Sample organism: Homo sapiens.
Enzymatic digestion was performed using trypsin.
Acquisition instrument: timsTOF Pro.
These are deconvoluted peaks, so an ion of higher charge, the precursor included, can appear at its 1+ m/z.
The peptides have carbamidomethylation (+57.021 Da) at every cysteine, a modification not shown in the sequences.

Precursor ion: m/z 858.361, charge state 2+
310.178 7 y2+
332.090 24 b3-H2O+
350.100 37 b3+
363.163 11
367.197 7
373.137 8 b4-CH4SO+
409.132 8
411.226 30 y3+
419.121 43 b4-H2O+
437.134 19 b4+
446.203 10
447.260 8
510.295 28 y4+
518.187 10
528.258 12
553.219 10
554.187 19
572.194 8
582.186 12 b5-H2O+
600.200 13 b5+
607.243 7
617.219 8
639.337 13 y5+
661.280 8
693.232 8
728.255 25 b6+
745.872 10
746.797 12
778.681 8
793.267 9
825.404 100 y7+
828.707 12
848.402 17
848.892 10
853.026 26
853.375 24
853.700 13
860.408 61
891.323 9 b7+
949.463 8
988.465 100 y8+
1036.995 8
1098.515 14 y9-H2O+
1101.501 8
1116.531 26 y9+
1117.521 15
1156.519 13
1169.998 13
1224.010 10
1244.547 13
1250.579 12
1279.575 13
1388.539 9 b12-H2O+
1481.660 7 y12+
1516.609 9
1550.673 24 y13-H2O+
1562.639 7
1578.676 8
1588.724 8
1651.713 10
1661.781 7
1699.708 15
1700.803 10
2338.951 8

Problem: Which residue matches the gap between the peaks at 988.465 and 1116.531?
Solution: The two peaks differ by 128.066; this matches glutamine (Q), residue mass 128.059.

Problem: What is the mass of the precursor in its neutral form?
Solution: Mass (neutral) 1714.707 Da, computed as (m/z − 1.00728) × 2.

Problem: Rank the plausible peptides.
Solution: M[+15.9949]SDSYQYGEEVTYK
Assignment confidence: 99%

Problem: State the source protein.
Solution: Complement factor H (CFH, P08603), residues 945 to 958.